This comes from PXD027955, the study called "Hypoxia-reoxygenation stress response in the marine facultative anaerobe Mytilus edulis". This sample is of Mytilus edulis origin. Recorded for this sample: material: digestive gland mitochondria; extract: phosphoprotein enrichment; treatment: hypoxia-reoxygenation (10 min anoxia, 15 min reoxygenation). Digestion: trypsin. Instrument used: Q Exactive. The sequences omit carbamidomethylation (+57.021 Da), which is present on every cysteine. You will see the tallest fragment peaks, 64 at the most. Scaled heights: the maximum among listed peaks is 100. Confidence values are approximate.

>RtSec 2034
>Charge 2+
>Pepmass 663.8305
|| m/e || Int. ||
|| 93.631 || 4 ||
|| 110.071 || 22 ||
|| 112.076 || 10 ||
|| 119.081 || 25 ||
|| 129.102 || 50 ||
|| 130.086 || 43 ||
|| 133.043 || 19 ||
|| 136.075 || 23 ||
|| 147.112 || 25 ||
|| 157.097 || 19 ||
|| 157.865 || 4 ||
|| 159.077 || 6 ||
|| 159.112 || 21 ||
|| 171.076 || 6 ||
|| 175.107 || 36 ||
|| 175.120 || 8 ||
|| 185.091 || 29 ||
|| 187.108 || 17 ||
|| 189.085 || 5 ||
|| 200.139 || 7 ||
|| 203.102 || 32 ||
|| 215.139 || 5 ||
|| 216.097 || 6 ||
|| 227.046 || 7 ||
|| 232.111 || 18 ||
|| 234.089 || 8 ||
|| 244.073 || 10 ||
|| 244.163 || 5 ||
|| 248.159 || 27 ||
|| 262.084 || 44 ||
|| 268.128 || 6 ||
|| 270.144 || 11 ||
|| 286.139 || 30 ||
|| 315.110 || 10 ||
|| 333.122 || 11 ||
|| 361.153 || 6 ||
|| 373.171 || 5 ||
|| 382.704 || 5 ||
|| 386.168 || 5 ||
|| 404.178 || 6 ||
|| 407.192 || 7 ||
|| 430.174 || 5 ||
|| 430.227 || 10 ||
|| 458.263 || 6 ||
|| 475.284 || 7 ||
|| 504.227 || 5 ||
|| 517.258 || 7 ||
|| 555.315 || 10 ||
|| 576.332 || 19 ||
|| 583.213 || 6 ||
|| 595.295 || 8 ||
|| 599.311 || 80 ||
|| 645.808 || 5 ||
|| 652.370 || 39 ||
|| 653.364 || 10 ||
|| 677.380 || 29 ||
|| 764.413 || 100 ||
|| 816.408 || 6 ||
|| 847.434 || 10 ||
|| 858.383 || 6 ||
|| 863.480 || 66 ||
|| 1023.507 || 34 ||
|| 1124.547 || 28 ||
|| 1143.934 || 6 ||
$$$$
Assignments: 764.413: y7, 863.480: y8, 129.102: y1-H2O, 262.084: internal TC, 130.086: y1-NH3, 175.107: a2, 1023.507: y9, 203.102: b2, 286.139: b3-H2O, 185.091: b2-H2O, 677.380: y6, 1124.547: y10, 248.159: y2, 147.112: y1, 159.112: internal VS-CO, 133.043: imm C(cam), 576.332: y5, 187.108: internal VS, 430.227: internal TTNI, 244.073: internal TC-H2O, 234.089: internal TC-CO, 475.284: y4, 216.097: internal TN, 361.153: internal TCV, 404.178: internal STTN, 458.263: y4-NH3, 171.076: internal ST-H2O, 215.139: internal IT, 189.085: internal ST
Best hit: TTTCVSTTNITK
Probability: 0.99
Modified residues: only the fixed ones
Formula: C53H95N15O22S
Theoretical neutral mass: 1325.6497 Da
Mass error: -2.4 ppm
Share of listed intensity explained: 63%
Precursor neutral mass: 1325.646 Da
Residues the ladder does not order: N9-I10